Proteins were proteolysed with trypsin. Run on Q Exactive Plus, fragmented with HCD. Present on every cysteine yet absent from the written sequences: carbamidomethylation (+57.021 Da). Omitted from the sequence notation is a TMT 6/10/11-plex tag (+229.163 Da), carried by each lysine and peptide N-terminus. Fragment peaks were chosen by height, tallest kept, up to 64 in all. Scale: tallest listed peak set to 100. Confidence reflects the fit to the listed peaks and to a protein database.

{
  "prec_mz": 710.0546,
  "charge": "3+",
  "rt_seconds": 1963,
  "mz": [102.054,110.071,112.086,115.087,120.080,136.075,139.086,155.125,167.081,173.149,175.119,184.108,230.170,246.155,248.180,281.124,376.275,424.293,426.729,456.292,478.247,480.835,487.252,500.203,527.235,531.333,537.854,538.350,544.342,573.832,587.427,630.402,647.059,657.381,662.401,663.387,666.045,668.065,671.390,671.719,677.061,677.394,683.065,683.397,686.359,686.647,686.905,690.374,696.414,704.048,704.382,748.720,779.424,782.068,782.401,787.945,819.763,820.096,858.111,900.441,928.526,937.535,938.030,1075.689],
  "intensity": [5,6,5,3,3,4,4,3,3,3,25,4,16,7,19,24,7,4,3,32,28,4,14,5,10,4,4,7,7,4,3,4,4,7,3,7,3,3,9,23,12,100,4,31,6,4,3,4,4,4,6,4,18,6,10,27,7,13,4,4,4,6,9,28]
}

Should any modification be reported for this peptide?
Yes. Modification(s): phosphorylation on S9.

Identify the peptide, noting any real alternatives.
KFLLDCRNS(ph)PIAR
Match confidence: 0.99

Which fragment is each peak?
112.086 = immonium R-NH3; 120.080 = immonium F; 175.119 = y1; 230.170 = intact tag; 246.155 = y2; 424.293 = b3^2+; 456.292 = y4; 478.247 = y8-H3PO4^2+; 480.835 = b4^2+; 527.235 = y8^2+; 538.350 = b5^2+; 587.427 = b1; 677.394 = precursor-H3PO4^3+; 696.414 = b7^2+; 704.048 = precursor-H2O^3+; 704.382 = precursor-NH3^3+; 787.945 = b9-H3PO4^2+; 928.526 = b12-H3PO4^2+; 1075.689 = b5

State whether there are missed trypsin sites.
Cleavage was missed after K1 and R7, for a total of 2.